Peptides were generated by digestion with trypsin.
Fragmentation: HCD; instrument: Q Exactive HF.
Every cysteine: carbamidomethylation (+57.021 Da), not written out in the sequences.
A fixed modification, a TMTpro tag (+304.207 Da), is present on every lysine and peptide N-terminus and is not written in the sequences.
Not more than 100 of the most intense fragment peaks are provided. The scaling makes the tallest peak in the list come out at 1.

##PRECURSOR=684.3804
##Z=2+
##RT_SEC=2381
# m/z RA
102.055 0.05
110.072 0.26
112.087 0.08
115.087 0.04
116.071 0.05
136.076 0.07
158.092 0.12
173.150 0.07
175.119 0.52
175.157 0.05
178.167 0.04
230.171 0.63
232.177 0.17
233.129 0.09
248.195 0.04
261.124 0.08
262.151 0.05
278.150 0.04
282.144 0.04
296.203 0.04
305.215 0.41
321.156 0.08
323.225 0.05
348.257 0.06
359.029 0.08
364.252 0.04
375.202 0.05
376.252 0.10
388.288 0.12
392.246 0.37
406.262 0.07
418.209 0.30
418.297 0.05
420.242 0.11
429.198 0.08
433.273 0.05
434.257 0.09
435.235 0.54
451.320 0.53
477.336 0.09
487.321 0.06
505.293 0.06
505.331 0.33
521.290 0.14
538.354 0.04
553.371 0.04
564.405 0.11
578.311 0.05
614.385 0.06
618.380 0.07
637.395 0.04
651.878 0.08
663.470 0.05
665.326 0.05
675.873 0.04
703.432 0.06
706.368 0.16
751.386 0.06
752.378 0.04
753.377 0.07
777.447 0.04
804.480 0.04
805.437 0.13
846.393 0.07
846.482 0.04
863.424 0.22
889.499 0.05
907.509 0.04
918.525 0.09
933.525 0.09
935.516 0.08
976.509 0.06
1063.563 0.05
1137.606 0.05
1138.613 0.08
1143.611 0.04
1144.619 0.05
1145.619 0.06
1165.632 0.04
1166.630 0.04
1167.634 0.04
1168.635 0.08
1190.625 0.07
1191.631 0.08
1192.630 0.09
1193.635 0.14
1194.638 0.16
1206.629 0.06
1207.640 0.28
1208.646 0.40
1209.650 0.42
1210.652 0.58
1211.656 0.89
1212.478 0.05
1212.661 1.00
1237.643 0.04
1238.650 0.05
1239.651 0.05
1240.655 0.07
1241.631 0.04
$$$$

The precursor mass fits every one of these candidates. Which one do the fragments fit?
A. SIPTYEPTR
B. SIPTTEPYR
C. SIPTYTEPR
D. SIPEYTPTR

Answer: B (SIPTTEPYR). Matched b and y ions per candidate: 8 for A, 11 for B, 8 for C and 6 for D.

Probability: 99%
What each peak is:
ion	m/z
imm. E	102.055
imm. R-NH3	112.087
imm. Y	136.076
y1-NH3	158.092
y1	175.119
cleaved tag	305.215
y2-NH3	321.156
a1	364.252
b1	392.246
y3-NH3	418.209
int PTTE	429.198
y3	435.235
a2	477.336
b2-H2O	487.321
b2	505.331
y5	665.326
b4	703.432
b5	804.480
y7-NH3	846.393
y7	863.424
b6	933.525
y8	976.509
b8	1193.635
b8 M+1	1194.638